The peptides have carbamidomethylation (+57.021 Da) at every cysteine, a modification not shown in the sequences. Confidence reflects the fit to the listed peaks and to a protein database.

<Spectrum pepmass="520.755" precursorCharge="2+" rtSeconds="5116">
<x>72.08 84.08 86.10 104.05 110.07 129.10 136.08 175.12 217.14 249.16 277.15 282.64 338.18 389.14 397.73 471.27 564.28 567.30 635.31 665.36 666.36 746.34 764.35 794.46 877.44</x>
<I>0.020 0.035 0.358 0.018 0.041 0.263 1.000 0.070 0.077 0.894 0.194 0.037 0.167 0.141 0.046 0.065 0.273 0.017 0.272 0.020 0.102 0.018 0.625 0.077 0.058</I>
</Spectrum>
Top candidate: YLEAPEYR
P(correct): 99%
Chemical formula: C48H69N11O15 | Matched intensity: 81% | Bond coverage: 6 of 7 | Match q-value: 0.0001 | Neutral mass: 1039.495 Da | Residues the ladder does not order: P5-E6
Matched peaks: 86.10 [imm(L/I)], 136.08 [imm(Y)], 175.12 [y1], 249.16 [a2], 277.15 [b2], 282.64 [y4++], 338.18 [y2], 564.28 [y4], 635.31 [y5], 746.34 [y6-H2O], 764.35 [y6], 877.44 [y7]

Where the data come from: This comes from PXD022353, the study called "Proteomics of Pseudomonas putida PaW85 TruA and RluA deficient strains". The sample was obtained from Pseudomonas putida KT2440. Recorded for this sample: strain: PaW85 (KT2440 isogenic); material: whole cells; genotype: wild type; medium: M9 glucose + casamino acids; time: mid-log phase. The enzyme used for digestion was trypsin. The instrument was LTQ Orbitrap XL.